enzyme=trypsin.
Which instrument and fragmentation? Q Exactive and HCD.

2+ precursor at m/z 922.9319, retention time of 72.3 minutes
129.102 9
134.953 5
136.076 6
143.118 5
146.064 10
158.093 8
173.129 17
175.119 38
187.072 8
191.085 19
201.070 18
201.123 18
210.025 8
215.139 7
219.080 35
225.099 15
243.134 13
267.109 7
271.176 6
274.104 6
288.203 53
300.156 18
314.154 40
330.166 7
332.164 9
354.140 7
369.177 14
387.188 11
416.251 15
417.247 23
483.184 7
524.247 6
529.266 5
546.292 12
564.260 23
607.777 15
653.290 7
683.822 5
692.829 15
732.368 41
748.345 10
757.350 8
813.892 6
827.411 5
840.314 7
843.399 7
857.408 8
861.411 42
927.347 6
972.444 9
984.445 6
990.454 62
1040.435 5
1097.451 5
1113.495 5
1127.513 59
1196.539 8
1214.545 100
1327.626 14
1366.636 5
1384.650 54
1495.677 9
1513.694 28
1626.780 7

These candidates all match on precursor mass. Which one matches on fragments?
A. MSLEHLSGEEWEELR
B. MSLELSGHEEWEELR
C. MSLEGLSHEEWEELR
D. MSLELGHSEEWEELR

C - MSLEGLSHEEWEELR.

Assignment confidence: very high, 99%
Assignments: 175.119 -> y1+, 288.203 -> y2+, 417.247 -> y3+, 546.292 -> y4+, 732.368 -> y5+, 861.411 -> y6+, 990.454 -> y7+, 1127.513 -> y8+, 564.260 -> y8++, 1214.545 -> y9+, 607.777 -> y9++, 1327.626 -> y10+, 1384.650 -> y11+, 692.829 -> y11++, 1513.694 -> y12+, 757.350 -> y12++, 1626.780 -> y13+, 813.892 -> y13++, 857.408 -> y14++, 219.080 -> b2+, 332.164 -> b3+, 984.445 -> b9+, 1113.495 -> b10+, 158.093 -> y1-NH3+, 271.176 -> y2-NH3+, 529.266 -> y4-NH3+, 843.399 -> y6-H2O+, 972.444 -> y7-H2O+, 1196.539 -> y9-H2O+, 1366.636 -> y11-H2O+, 683.822 -> y11-H2O++, 1495.677 -> y12-H2O+, 748.345 -> y12-H2O++, 201.070 -> b2-H2O+, 314.154 -> b3-H2O+, 191.085 -> a2+, 173.129 -> SL-CO internal, 187.072 -> EG internal, 201.123 -> SL internal, 215.139 -> LE-CO internal, 225.099 -> SH internal, 243.134 -> LE internal, 267.109 -> HE internal, 300.156 -> LEG internal, 330.166 -> SLE internal, 354.140 -> SHE internal, 387.188 -> SLEG internal, 483.184 -> SHEE internal